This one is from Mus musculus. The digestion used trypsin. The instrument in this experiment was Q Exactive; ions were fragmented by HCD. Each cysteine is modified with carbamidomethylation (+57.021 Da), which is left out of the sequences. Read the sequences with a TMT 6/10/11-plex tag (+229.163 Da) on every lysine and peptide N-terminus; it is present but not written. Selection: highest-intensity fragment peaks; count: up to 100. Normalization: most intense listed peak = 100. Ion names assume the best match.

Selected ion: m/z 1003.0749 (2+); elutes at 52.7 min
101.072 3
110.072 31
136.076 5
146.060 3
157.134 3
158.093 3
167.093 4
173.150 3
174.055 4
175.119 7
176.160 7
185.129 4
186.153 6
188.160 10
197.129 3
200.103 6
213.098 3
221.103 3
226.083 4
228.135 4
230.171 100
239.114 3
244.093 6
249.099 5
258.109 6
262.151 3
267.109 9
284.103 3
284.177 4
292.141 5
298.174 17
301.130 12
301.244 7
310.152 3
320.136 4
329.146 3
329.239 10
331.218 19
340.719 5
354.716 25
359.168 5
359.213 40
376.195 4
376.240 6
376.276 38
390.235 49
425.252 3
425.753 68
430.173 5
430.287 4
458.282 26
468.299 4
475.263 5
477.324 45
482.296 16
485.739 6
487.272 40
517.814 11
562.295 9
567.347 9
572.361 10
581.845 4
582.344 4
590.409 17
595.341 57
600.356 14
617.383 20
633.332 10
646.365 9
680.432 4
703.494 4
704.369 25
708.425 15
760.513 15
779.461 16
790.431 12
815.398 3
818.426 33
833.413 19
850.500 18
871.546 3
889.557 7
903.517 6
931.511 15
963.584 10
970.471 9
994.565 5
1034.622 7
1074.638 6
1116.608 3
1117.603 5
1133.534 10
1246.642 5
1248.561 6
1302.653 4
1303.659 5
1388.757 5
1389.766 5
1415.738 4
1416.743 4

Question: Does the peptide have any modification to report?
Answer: Yes. Present: dioxidation on W4.

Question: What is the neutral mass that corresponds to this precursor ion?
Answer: In daltons, 2004.135, from (m/z − 1.00728) × 2.

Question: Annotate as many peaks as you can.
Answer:
376.28: y1
477.32: y2
590.41: y3
703.49: y4
760.51: y5
889.56: y6
1074.64: y8
359.21: b1
487.27: b2
600.36: b3
818.43: b4
931.51: b5
1302.65: b9
1415.74: b10
871.55: y6-H2O
1388.76: y10-NH3
582.34: b3-H2O
331.22: a1
572.36: a3
790.43: a4
903.52: a5
994.57: p-NH3++
101.07: Imm-Q
230.17: tag ion
1303.66: b9 isotope
1389.77: y10-NH3 isotope
1416.74: b10 isotope

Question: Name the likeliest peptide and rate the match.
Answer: EQLW[Dioxidation]LANEGLITK
Assignment confidence: 0.90
Could also be: none in contention